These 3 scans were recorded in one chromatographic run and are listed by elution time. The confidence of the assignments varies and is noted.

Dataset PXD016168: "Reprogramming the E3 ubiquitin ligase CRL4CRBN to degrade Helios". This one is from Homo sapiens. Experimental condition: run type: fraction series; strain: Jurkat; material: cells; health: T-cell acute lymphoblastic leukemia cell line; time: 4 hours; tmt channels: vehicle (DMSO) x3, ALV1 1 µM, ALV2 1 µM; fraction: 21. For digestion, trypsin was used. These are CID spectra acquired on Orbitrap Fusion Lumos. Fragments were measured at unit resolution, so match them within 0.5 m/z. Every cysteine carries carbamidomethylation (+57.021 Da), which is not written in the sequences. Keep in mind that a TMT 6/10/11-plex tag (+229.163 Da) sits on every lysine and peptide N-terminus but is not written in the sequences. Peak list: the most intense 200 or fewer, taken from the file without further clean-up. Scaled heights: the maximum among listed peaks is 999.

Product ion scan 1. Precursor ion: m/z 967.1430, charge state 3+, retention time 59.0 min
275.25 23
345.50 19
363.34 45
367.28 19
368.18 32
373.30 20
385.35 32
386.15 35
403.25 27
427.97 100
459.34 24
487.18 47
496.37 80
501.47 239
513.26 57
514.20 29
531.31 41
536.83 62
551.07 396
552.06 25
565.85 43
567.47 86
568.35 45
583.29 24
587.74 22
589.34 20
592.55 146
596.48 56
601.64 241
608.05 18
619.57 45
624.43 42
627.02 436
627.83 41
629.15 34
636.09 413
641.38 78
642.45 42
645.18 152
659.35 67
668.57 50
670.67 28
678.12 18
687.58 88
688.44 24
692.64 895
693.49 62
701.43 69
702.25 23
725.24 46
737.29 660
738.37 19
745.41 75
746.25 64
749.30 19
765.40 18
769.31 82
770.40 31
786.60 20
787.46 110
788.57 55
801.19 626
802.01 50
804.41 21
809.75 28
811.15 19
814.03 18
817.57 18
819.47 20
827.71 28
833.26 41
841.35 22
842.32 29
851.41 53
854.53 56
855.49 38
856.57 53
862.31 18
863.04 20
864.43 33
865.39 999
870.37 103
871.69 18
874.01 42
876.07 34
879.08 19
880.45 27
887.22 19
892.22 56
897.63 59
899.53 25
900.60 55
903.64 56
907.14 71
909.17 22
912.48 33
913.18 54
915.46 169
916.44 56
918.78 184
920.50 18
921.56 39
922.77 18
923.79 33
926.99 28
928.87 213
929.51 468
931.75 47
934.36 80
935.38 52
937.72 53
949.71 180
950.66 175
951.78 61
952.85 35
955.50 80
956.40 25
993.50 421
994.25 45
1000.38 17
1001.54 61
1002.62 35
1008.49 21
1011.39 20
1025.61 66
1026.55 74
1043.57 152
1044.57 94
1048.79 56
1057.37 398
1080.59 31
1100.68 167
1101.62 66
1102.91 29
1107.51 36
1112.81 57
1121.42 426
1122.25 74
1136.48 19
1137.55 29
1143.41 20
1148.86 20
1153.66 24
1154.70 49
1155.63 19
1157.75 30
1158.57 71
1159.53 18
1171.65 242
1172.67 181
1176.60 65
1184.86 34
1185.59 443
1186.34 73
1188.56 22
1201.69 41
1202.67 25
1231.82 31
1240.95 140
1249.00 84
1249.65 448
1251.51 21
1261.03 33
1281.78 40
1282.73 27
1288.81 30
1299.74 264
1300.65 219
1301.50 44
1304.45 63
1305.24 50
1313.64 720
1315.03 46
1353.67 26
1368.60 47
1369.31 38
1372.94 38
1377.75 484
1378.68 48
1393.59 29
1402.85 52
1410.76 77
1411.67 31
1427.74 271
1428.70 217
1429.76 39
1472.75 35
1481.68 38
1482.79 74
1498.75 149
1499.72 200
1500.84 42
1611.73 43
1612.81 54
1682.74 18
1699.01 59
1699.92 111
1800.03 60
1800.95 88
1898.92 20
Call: TQHEEFVTSLAQQQQQQQQQQQ 99%
Theoretical neutral mass: 2898.4059 Da | Explained intensity: 47% | Bonds covered: 18 of 21 | Protein match: Calcium homeostasis endoplasmic reticulum protein (CHERP, Q8IWX8) | Location: 319-340
Interpreted peaks: [(275.25, "y2"), (403.25, "y3"), (531.31, "y4"), (659.35, "y5"), (787.46, "y6"), (915.46, "y7"), (1043.57, "y8"), (1171.65, "y9"), (1299.74, "y10"), (1427.74, "y11"), (1498.75, "y12"), (1699.01, "y14"), (1800.03, "y15"), (1898.92, "y16"), (459.34, "b2"), (596.48, "b3"), (854.53, "b5"), (427.97, "b5++"), (1001.54, "b6"), (501.47, "b6++"), (1100.68, "b7"), (551.07, "b7++"), (1201.69, "b8"), (601.64, "b8++"), (1288.81, "b9"), (645.18, "b9++"), (1472.75, "b11"), (737.29, "b11++"), (801.19, "b12++"), (865.39, "b13++"), (928.87, "b14++"), (993.50, "b15++"), (1057.37, "b16++"), (1121.42, "b17++"), (1249.00, "b19++"), (1313.64, "b20++"), (769.31, "y6-H2O"), (592.55, "b8-H2O++"), (788.57, "y6 isotope"), (855.49, "b5 isotope"), (916.44, "y7 isotope"), (1002.62, "b6 isotope"), (1044.57, "y8 isotope"), (1101.62, "b7 isotope"), (1172.67, "y9 isotope"), (1202.67, "b8 isotope"), (1300.65, "y10 isotope"), (1428.70, "y11 isotope")]

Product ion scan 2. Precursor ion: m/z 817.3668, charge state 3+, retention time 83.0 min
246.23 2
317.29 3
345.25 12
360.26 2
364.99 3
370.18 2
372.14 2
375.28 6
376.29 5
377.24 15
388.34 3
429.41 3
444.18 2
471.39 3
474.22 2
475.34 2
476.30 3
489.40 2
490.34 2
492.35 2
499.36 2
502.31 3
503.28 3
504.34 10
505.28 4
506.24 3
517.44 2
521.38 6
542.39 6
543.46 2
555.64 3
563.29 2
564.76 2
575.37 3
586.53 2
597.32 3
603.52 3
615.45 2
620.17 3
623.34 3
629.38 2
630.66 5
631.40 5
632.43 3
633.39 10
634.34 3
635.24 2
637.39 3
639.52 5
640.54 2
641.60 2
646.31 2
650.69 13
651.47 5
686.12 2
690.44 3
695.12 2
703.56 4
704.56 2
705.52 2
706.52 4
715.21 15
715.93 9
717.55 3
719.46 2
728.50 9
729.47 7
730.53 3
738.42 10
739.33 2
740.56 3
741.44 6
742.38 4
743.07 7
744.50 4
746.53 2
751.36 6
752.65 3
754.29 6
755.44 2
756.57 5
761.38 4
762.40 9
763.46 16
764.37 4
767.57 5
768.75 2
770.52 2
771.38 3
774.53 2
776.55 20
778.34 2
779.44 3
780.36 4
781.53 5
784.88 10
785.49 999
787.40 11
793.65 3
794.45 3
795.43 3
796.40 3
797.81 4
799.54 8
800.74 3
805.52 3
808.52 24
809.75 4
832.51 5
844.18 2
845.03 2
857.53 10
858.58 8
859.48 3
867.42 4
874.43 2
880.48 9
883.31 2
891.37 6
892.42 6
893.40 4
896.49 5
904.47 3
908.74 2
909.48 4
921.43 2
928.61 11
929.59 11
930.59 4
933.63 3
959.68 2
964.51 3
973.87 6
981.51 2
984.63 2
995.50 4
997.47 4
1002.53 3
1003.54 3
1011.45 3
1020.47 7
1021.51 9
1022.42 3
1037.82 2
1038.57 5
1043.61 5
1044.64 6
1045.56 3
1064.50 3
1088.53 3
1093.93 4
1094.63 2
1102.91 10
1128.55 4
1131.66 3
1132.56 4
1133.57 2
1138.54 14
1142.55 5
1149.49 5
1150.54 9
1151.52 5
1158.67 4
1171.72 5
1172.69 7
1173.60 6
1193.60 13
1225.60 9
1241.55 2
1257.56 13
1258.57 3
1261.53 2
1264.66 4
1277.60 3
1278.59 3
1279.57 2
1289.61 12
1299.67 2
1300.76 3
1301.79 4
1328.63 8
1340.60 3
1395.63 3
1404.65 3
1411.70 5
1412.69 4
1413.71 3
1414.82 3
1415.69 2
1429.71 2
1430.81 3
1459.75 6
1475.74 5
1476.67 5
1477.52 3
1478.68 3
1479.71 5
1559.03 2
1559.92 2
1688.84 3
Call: LQ[Deamidated]AWEADQQEEEEEEEAR as its M+1 isotope 20%; LQAWEADQ[Deamidated]QEEEEEEEAR as its M+1 isotope 20%; LQAWEADQQ[Deamidated]EEEEEEEAR as its M+1 isotope 20%
Interpreted peaks, assuming the first: none

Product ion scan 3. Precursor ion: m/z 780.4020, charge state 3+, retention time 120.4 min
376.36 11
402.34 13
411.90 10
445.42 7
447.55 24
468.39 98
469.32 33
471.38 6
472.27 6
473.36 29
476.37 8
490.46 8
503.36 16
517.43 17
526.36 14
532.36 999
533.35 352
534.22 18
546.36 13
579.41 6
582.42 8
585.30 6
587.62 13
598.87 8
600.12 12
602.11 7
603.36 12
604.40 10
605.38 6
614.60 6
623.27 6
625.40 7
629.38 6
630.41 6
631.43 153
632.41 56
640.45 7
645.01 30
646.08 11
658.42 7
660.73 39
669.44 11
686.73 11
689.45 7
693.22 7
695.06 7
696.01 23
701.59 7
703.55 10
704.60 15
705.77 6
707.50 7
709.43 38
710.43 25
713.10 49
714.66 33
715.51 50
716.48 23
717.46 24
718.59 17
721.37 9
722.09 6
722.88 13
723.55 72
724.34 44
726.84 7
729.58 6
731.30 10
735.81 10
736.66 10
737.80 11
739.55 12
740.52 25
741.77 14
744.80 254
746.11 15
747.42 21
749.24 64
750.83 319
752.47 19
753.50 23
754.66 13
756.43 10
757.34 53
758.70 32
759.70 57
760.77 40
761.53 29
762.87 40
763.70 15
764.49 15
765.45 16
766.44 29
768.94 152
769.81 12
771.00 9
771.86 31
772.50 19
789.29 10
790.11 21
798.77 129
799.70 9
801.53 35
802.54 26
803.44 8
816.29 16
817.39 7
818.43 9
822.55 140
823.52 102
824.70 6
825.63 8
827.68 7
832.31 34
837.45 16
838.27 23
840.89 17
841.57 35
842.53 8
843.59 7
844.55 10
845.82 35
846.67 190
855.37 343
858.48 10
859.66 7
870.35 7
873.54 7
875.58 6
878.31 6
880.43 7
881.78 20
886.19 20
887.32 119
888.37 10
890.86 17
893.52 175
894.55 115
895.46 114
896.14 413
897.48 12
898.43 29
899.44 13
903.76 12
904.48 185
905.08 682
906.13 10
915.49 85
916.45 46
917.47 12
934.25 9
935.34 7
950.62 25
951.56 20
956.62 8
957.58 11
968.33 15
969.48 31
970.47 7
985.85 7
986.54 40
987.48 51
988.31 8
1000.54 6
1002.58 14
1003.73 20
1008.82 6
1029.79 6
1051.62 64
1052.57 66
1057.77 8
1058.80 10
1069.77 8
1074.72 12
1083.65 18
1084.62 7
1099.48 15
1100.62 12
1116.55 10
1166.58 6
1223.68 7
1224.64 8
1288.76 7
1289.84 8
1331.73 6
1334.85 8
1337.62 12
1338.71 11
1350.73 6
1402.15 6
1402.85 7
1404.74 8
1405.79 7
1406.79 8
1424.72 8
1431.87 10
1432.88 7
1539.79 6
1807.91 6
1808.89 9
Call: ATGSYIAGTN[Deamidated]GNSNGLVPM[Oxidation]LR 50%; ATGSYIAGTNGNSN[Deamidated]GLVPM[Oxidation]LR 25%; ATGSYIAGTNGN[Deamidated]SNGLVPM[Oxidation]LR 20%
The peaks do not settle the modification site.
Protein match: Ribonucleoside-diphosphate reductase large subunit (RRM1, P23921) | Location: 257-277
Interpreted peaks, assuming the first: [(532.36, "y4"), (631.43, "y5"), (801.53, "y7"), (915.49, "y8"), (645.01, "y12++"), (759.70, "y15++"), (969.48, "y19++"), (709.43, "b5"), (822.55, "b6"), (893.52, "b7"), (950.62, "b8"), (1051.62, "b9"), (713.10, "b13++"), (798.77, "b15++"), (855.37, "b16++"), (904.48, "b17++"), (750.83, "y15-H2O++ or y15-NH3++"), (533.35, "y4 isotope"), (632.41, "y5 isotope"), (894.55, "b7 isotope"), (916.45, "y8 isotope")]